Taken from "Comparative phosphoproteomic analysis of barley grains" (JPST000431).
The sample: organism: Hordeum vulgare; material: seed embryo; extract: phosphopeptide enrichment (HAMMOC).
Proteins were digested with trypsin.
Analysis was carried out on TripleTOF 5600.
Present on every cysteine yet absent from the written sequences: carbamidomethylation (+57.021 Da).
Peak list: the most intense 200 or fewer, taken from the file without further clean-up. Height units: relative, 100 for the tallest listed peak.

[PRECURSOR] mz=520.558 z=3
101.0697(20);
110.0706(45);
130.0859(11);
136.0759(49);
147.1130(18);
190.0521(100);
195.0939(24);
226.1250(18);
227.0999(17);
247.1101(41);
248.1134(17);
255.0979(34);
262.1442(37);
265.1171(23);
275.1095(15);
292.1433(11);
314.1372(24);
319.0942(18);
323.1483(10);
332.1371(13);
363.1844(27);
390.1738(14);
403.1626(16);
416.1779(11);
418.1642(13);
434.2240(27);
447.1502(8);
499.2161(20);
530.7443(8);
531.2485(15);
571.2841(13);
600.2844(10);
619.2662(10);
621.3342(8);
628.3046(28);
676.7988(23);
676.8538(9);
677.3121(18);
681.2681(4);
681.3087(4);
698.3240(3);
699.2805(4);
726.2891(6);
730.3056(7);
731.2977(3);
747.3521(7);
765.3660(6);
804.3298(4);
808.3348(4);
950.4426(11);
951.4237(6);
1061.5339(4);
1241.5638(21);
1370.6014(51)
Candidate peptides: {"(ac)-M(ox)EYQGQHGHATDK": "99%"}
PTMs: acetylation on the N-terminus and oxidation on M1 | Theoretical neutral mass: 1558.6471 Da | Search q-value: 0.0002 | Observed mass: 1558.652 Da | Order taken from the database: Y3-Q4, G5-Q6
Assigned peaks: 101.0697: immonium Q, 110.0706: immonium H, 130.0859: y1-NH3, 136.0759: immonium Y, 147.1130: y1, 190.0521: b1, 255.0979: b2-CH4SO, 262.1442: y2, 319.0942: b2, 323.1483: GQH internal, 363.1844: y3, 434.2240: y4, 530.7443: y10-H2O++, 531.2485: y10-NH3++, 571.2841: y5, 628.3046: y6, 676.7988: y12-H2O++, 731.2977: b6-CH4SO, 747.3521: y7-H2O, 765.3660: y7, 950.4426: y9, 1241.5638: y11, 1370.6014: y12